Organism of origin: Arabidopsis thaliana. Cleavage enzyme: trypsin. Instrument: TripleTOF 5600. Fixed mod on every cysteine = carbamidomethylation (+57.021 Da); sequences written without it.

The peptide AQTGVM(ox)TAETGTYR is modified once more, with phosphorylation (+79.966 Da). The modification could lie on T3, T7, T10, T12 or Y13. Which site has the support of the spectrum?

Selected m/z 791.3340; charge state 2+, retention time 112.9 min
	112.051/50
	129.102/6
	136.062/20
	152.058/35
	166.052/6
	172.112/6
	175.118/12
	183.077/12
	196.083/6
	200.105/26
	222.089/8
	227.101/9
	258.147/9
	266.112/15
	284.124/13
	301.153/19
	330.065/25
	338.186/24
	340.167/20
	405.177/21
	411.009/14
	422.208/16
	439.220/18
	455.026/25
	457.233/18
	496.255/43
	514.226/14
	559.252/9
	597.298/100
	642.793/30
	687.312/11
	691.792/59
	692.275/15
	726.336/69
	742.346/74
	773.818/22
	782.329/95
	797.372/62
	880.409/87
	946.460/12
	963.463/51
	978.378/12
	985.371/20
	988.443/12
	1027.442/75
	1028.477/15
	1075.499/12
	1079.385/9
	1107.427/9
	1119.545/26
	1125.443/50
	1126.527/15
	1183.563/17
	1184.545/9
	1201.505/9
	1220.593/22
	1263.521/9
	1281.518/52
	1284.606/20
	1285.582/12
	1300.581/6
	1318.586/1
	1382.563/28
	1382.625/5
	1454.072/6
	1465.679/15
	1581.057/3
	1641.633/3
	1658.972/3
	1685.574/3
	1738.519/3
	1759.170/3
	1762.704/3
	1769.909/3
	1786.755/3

Placement on T7 fits y5 at 597.298, y6 at 726.336 and y7 at 797.372; placement on T10 does not. The assignment to T7 agrees with b3 at 301.153, b5 at 457.233 and y11 at 1281.518, while the assignment to T3 does not. Evidence: y5 at 597.298, y6 at 726.336 and y7 at 797.372. Fits T7. Does not fit T12. The position is T7, as in AQTGVM(ox)T(ph)AETGTYR.

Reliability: 0.99
Ions assigned: 175.118 (y1), 183.077 (b2-NH3), 200.105 (b2), 258.147 (int(TGV)), 284.124 (b3-NH3), 301.153 (b3), 338.186 (y2), 340.167 (b4-H2O), 405.177 (int(TGVM(ox))), 422.208 (y3-NH3), 457.233 (b5), 496.255 (y4), 514.226 (y9-H3PO4 2+), 597.298 (y5), 642.793 (y12-H3PO4 2+), 687.312 (b7-H3PO4), 691.792 (y12 2+), 726.336 (y6), 742.346 (parent-H3PO4 2+), 782.329 (parent-H2O 2+), 797.372 (y7), 880.409 (y8-H3PO4), 978.378 (y8), 985.371 (b9), 988.443 (b10-H3PO4), 1027.442 (y9-H3PO4), 1107.427 (y9-H2O), 1125.443 (y9), 1126.527 (y10-H3PO4), 1183.563 (y11-H3PO4), 1263.521 (y11-H2O), 1281.518 (y11), 1284.606 (y12-H3PO4), 1382.563 (y12)